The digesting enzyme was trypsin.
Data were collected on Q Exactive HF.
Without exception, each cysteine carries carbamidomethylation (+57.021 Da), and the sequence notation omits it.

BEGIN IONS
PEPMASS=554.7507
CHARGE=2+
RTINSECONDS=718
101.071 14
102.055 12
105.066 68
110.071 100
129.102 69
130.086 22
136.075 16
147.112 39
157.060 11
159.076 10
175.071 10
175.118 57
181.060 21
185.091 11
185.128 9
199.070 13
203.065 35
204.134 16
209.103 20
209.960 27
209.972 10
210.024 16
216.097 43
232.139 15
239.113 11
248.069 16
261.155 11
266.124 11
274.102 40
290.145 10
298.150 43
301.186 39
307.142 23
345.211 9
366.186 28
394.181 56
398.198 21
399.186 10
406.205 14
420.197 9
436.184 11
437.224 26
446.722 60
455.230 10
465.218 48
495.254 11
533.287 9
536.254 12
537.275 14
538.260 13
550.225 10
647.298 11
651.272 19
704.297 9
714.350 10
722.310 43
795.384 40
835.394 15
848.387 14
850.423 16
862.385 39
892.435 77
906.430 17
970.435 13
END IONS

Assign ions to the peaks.
immonium E at 102.055; y1-H2O at 129.102; y1-NH3 at 130.086; y1 at 147.112; a2 at 175.071; b2 at 203.065; b3 at 274.102; y2 at 307.142; y3 at 436.184; y4 at 550.225; y5 at 651.272; y6-H2O at 704.297; y6 at 722.310; y7 at 835.394; y8 at 906.430

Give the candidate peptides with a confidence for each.
SDALATNECK [near certain, 99%]

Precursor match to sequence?
With a calculated m/z of 554.7506, the error comes to +0.2 ppm.